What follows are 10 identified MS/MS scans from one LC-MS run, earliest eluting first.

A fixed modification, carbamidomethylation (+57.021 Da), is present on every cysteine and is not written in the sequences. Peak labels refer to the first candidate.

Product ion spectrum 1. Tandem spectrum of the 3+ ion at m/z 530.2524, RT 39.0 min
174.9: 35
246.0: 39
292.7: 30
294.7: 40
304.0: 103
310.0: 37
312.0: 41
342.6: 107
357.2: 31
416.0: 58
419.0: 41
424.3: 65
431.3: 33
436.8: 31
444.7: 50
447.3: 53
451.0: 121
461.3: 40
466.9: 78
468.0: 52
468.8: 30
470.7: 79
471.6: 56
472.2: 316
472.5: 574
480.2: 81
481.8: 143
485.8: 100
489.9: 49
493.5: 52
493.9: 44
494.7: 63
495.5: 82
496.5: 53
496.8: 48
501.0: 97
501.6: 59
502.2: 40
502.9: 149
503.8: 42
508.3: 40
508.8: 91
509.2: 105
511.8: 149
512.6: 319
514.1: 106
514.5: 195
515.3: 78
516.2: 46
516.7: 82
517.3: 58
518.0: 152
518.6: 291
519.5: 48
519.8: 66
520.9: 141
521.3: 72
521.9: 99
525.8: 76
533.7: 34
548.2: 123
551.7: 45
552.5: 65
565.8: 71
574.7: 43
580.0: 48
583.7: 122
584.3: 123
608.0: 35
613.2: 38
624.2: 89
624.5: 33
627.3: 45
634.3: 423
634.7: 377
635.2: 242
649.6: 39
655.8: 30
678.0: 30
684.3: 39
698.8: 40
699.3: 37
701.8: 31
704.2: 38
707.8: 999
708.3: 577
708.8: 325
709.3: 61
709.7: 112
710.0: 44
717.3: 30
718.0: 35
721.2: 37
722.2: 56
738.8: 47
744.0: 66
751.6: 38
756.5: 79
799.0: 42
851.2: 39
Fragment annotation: 514.5 y4 | 684.3 y6 | 342.6 y6²⁺ | 548.2 y9²⁺ | 584.3 y10²⁺ | 634.3 y11²⁺ | 472.5 y12³⁺ | 707.8 y12²⁺ or b13²⁺ | 515.3 y4 13C
Potential peptides:
- SSFTAM[Oxidation]YTAVTTHR, probability 0.99
Monoisotopic mass: 1587.7351 Da
Precursor mass error: +0.1 ppm
Intensity explained: 26%
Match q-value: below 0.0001

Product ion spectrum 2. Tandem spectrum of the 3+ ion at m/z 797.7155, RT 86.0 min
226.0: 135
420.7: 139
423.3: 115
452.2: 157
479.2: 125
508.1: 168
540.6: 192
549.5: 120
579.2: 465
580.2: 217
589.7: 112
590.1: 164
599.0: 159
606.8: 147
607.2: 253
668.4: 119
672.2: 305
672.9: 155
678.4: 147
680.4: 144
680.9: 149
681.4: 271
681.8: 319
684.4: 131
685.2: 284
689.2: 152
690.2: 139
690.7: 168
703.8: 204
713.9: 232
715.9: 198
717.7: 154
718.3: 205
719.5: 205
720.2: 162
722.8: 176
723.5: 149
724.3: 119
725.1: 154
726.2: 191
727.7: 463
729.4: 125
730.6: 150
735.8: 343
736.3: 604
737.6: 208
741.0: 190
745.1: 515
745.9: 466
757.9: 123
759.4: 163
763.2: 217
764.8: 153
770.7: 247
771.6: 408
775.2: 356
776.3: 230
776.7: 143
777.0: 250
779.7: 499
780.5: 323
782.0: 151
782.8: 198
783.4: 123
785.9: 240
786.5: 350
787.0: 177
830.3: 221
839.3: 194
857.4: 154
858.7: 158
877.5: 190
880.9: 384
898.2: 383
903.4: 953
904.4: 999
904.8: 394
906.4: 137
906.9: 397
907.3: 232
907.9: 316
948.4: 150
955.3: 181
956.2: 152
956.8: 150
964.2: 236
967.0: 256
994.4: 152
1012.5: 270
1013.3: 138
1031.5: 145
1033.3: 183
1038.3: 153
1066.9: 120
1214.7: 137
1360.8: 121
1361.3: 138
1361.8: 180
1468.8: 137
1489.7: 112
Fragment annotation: 508.1 y3 | 579.2 y4 | 678.4 y5 | 903.4 y7 | 1031.5 y8 | 1012.5 b10 | 607.2 b12²⁺ | 680.9 b13²⁺ | 745.1 b14²⁺ | 857.4 b16²⁺ | 906.9 b17²⁺ | 735.8 b14-H2O²⁺ | 580.2 y4 13C | 1013.3 b10 13C
Potential peptides:
- AGLGYVHNSLSNM[Oxidation]QPQVAM[Oxidation]WR, probability 0.90
Monoisotopic mass: 2390.1260 Da
Precursor mass error: -0.5 ppm
Intensity explained: 19%
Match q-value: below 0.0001

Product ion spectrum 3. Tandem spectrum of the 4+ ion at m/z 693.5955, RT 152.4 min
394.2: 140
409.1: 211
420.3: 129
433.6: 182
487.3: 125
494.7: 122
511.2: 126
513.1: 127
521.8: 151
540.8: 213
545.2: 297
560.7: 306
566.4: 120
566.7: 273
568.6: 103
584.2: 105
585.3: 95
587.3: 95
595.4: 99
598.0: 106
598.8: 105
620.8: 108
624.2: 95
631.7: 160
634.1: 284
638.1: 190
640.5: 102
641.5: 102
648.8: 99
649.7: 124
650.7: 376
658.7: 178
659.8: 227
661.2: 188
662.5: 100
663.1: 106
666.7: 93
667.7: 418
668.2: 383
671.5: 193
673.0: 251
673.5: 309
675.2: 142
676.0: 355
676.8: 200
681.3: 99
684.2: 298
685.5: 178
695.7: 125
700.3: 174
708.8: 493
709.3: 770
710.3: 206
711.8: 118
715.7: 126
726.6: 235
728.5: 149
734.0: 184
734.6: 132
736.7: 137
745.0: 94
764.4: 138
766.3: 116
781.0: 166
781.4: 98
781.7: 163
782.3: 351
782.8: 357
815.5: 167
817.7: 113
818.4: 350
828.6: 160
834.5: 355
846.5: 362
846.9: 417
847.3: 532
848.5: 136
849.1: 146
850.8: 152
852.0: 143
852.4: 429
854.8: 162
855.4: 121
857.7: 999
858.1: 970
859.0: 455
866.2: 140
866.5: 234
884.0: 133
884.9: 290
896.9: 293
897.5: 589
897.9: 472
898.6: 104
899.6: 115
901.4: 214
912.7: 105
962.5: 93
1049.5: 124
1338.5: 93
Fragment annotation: 709.3 y12²⁺ | 782.8 y13²⁺ | 818.4 y14²⁺ | 846.5 y15²⁺ | 896.9 y16²⁺ | 834.5 y22³⁺ | 858.1 y23³⁺ | 866.5 b8 | 962.5 b9-NH3
Potential peptides:
- TVATAQFFITGAFPGCDIPVHHQEK, probability 0.99
Monoisotopic mass: 2770.3537 Da
Precursor mass error: -0.3 ppm
Intensity explained: 17%
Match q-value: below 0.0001

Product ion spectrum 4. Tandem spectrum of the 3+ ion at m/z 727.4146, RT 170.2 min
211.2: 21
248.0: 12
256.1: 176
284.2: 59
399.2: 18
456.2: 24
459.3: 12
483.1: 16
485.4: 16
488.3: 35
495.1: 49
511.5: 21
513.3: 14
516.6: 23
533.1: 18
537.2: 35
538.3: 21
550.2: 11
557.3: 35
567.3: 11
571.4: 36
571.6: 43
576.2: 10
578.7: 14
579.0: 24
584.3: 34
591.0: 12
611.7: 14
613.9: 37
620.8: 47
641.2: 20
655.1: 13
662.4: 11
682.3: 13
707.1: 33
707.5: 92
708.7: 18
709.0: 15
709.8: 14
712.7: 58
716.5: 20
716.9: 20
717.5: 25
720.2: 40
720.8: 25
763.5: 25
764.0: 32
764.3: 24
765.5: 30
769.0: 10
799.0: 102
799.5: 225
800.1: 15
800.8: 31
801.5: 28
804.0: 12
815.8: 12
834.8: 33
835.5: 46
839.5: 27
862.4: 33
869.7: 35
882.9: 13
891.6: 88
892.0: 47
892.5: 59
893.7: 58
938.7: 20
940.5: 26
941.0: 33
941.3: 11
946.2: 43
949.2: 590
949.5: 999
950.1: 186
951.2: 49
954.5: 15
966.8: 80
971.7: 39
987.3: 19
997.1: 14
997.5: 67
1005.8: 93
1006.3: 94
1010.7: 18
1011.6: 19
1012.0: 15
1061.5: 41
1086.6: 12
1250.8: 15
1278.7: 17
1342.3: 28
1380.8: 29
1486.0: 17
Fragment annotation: 765.5 y16²⁺ | 891.6 y19²⁺ | 949.5 y20²⁺ | 1005.8 y21²⁺ | 284.2 b3 | 557.3 y6-NH3 | 256.1 a3
Potential peptides:
- AVINPGVTIGDNVVVASGAVVTK, probability 0.90
Monoisotopic mass: 2179.2212 Da
Precursor mass error: +0.3 ppm
Intensity explained: 30%
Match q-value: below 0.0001

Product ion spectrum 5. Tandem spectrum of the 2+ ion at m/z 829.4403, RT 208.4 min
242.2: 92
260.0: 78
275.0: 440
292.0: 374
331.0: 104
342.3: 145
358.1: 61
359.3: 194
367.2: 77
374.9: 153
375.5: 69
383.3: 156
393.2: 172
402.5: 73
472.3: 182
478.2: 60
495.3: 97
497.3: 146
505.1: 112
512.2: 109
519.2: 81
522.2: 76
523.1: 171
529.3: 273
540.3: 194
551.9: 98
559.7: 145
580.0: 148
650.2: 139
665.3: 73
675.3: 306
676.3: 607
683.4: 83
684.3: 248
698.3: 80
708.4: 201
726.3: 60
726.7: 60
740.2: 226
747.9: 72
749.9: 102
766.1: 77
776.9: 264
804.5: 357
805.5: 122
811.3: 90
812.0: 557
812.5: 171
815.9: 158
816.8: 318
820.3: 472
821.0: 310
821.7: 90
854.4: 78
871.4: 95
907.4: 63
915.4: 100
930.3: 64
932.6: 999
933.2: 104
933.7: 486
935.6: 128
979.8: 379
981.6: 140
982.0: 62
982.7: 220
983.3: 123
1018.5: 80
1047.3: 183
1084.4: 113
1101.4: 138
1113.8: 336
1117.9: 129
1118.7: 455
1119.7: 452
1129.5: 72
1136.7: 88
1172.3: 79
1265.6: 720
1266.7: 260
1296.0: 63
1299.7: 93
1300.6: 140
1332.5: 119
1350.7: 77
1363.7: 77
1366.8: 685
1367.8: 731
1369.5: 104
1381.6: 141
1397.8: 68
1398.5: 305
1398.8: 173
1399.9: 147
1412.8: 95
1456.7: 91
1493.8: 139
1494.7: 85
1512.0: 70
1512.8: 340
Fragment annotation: 260.0 y2 | 359.3 y3 | 472.3 y4 | 529.3 y5 | 676.3 y6 | 804.5 y7 | 932.6 y8 | 1118.7 y9 | 1265.6 y10 | 1366.8 y11 | 747.9 y12²⁺ | 292.0 b2 | 393.2 b3 | 540.3 b4 | 726.3 b5 | 854.4 b6 | 1129.5 b8 | 1299.7 b10 | 1398.5 b11 | 242.2 y2-H2O | 342.3 y3-NH3 | 915.4 y8-NH3 | 275.0 b2-NH3 | 522.2 b4-H2O | 523.1 b4-NH3 | 708.4 b5-H2O | 1381.6 b11-NH3 | 1493.8 b12-H2O | 698.3 a5 | 512.2 a4 or y5-NH3 | 820.3 precursor-H2O²⁺ | 805.5 y7 13C | 1266.7 y10 13C | 1367.8 y11 13C
Potential peptides:
- YQTFWQQFGLVLK, probability 0.99
Monoisotopic mass: 1656.8664 Da
Precursor mass error: -0.2 ppm
Intensity explained: 48%
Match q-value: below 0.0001

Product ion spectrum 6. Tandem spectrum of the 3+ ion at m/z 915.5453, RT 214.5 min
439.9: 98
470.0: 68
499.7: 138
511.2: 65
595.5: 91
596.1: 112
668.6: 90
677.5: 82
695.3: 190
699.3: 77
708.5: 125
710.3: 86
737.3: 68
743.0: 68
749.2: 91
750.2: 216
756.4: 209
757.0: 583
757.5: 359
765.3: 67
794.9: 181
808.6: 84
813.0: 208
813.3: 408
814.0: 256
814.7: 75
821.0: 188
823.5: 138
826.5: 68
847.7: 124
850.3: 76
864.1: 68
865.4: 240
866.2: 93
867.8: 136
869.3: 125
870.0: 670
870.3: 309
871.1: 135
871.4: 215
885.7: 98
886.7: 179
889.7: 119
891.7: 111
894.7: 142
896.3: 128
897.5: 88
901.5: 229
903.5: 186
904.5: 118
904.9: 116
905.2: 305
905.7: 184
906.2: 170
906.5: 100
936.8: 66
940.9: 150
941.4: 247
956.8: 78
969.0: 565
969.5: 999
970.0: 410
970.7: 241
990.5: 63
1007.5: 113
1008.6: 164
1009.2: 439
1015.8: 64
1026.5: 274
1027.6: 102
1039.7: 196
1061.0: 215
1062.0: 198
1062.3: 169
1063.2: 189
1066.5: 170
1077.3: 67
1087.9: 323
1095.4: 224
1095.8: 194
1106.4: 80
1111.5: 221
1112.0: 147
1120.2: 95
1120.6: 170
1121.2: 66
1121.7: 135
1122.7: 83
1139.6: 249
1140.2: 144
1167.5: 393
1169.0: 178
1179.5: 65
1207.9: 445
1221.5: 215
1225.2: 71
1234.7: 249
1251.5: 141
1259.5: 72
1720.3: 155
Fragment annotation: 826.5 y7 | 813.3 y15²⁺ | 870.0 y16²⁺ | 905.2 y17²⁺ | 940.9 y18²⁺ | 969.5 y19²⁺ | 1061.0 y21²⁺ | 1139.6 y23²⁺ | 1167.5 y24²⁺ | 808.6 b9 | 936.8 b11 | 1007.5 b12 | 1120.6 b13 | 765.3 b17²⁺ | 677.5 b8-H2O | 695.3 b8 or y6-H2O
Potential peptides:
- LLALGGVALGAAILPTPAFATLSTPRPR, probability 0.90
Monoisotopic mass: 2743.6113 Da
Precursor mass error: +1.0 ppm
Intensity explained: 23%
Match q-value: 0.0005

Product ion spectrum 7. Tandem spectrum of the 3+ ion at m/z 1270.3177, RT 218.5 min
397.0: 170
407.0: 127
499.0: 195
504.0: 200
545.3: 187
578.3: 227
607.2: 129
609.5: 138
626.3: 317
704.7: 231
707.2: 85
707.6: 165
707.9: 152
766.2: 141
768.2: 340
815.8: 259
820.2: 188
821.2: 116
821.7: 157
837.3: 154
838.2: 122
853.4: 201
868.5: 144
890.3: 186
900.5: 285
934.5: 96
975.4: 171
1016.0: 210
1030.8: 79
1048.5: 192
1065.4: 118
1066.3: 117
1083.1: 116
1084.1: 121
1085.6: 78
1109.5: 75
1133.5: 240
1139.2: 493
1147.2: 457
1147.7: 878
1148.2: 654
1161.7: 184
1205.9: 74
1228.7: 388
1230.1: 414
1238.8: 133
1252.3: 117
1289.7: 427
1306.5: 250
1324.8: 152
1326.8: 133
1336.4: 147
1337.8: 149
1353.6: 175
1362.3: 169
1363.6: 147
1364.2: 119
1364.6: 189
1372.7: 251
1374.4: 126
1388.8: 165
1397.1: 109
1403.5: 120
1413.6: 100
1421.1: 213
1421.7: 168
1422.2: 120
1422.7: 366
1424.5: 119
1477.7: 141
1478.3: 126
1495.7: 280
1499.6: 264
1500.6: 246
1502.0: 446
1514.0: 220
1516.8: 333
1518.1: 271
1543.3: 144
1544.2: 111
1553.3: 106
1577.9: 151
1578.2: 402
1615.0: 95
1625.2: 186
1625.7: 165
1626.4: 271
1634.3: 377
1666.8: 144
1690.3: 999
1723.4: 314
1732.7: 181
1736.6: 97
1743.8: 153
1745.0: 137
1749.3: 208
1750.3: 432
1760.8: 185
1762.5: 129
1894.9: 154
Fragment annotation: 707.2 y5 | 1048.5 y8 | 1161.7 y9 | 1289.7 y10 | 1388.8 y11 | 1894.9 y15 | 1228.7 y20²⁺ | 1364.2 y22²⁺ | 1421.1 y23²⁺ | 1477.7 y24²⁺ | 1578.2 y26²⁺ | 1634.3 y27²⁺ | 1749.3 y29²⁺ | 1353.6 b12 | 1760.8 b15 | 1083.1 b19²⁺ | 1324.8 b23²⁺ | 1495.7 b26²⁺ | 1750.3 b30²⁺ | 900.5 b16-H2O²⁺ | 1147.2 y19²⁺ or b20²⁺ | 1516.8 y12 or b13
Potential peptides:
- QAITQLEALDNRYPFGPYSQQVQLDLIYAYYK, probability 0.99
Monoisotopic mass: 3807.9148 Da
Precursor mass error: +4.3 ppm
Intensity explained: 26%
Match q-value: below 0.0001

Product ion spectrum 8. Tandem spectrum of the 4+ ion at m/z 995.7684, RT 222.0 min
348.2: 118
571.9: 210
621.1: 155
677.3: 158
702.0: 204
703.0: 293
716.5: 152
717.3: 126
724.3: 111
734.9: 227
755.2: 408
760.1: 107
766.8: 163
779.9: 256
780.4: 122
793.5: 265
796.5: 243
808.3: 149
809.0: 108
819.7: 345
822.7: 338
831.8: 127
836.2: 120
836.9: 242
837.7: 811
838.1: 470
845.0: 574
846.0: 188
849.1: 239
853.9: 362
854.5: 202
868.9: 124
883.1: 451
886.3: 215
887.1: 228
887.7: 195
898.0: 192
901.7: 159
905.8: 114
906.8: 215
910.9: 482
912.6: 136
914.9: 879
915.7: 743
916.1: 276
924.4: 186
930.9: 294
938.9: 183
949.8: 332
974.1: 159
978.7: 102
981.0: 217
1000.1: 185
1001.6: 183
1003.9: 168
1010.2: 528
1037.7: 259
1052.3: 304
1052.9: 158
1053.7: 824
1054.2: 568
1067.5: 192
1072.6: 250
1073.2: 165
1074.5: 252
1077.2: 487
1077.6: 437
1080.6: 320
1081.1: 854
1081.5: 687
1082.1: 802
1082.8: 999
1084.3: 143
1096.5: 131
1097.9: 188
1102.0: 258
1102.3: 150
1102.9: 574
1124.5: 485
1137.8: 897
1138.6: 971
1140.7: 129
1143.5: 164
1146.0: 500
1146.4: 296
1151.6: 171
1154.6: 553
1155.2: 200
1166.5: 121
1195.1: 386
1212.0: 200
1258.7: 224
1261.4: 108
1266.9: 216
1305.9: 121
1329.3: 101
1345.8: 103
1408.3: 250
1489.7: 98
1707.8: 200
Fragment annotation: 887.7 y8 | 1305.9 y12 | 734.9 y13²⁺ | 1052.3 y19²⁺ | 1081.1 y20²⁺ | 1137.8 y21²⁺ | 1258.7 y23²⁺ | 1054.2 y29³⁺ | 1212.0 y34³⁺ | 348.2 b3 | 677.3 b6 | 853.9 b16²⁺ | 910.9 b17²⁺ | 938.9 b18²⁺ | 1154.6 b22²⁺ | 1329.3 b25-H2O²⁺ | 1408.3 b27-H2O²⁺
Potential peptides:
- SFLESLGSDQAKDSQLIGQFGVGFYSAFIVADKVTVR, probability 0.99
Monoisotopic mass: 3979.0367 Da
Precursor mass error: +1.9 ppm
Intensity explained: 19%
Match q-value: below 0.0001

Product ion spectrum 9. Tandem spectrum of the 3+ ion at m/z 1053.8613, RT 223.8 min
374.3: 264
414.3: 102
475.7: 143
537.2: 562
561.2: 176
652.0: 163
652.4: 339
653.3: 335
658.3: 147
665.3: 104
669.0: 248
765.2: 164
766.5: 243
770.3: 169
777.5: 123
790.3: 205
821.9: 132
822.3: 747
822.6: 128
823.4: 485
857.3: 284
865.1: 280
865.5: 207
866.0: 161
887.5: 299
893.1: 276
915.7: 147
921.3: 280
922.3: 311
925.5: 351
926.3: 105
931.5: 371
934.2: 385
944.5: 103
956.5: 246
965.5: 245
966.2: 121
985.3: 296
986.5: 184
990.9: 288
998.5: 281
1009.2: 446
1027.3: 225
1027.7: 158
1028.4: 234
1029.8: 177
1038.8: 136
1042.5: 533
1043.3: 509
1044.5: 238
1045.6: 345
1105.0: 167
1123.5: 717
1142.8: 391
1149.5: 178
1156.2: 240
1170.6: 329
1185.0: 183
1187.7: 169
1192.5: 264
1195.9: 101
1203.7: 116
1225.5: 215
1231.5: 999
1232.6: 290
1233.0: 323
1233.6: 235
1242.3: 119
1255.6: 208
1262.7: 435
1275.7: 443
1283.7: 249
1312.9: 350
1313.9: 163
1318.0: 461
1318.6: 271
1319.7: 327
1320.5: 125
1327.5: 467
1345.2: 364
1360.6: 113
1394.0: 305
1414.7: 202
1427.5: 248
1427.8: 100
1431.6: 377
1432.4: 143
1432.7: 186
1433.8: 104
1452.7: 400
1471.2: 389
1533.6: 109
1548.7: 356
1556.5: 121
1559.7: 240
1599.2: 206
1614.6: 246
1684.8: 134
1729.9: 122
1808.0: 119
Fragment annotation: 537.2 y4 | 652.4 y5 | 822.3 y7 | 985.3 y8 | 1042.5 y9 | 865.1 y15²⁺ | 921.3 y16²⁺ | 1123.5 y20²⁺ | 1231.5 b11 | 1318.6 b12 | 1431.6 b13 | 822.6 b15²⁺ | 1394.0 b25²⁺ | 1614.6 y14-NH3 | 1414.7 b13-NH3 | 765.2 y6 or b14²⁺ | 986.5 y8 13C | 1232.6 b11 13C
Potential peptides:
- EVNVPVEFIGFSIPDEFVVGYGIDYAQR, probability 0.90
Monoisotopic mass: 3158.5601 Da
Precursor mass error: +0.6 ppm
Intensity explained: 26%
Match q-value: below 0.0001

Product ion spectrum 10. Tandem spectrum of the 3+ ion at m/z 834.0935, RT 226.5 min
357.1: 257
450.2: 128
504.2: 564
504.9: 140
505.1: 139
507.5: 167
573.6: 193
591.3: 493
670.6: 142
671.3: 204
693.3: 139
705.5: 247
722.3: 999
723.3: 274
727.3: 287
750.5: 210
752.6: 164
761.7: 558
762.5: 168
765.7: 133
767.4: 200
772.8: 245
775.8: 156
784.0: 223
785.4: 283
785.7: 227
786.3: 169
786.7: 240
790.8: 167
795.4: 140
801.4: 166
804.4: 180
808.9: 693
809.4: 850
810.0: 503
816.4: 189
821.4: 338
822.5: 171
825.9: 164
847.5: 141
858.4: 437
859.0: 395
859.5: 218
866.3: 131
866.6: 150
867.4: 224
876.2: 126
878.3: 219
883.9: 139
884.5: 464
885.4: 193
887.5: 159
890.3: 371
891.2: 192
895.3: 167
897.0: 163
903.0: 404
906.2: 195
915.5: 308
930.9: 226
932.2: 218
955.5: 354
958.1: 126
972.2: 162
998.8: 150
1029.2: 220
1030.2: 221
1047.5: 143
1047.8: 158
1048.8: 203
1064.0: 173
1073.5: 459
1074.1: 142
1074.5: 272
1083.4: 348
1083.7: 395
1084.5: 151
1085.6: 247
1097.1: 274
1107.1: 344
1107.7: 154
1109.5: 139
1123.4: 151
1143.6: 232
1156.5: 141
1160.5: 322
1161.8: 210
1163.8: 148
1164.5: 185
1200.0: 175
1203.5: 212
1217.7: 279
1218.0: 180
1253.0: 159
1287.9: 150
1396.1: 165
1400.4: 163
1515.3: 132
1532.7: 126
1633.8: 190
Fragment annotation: 504.2 y4 | 591.3 y5 | 722.3 y6 | 821.4 y7 | 1083.4 y9 | 727.3 y13²⁺ | 808.9 y14²⁺ | 858.4 y15²⁺ | 1029.2 y18²⁺ | 785.4 b8 | 884.5 b9 | 1047.5 b10 | 1160.5 b11 | 1217.7 b12 | 890.3 b17²⁺ | 955.5 b18²⁺ | 1163.8 b22²⁺ | 1097.1 b21-H2O²⁺ | 767.4 b15²⁺ or b8-H2O | 723.3 y6 13C | 822.5 y7 13C | 885.4 b9 13C
Potential peptides:
- GSLVSDLIVYLGSIDFVMSDVDR, probability 0.99
Monoisotopic mass: 2499.2567 Da
Precursor mass error: +0.8 ppm
Intensity explained: 32%
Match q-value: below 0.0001

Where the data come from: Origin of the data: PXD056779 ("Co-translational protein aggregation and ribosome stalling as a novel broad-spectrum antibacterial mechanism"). Sample species: Escherichia coli. Conditions of this sample: material: cells. Digestion: trypsin. Recorded on LTQ Orbitrap Elite. Fragments were measured at unit resolution, so match them within 0.5 m/z.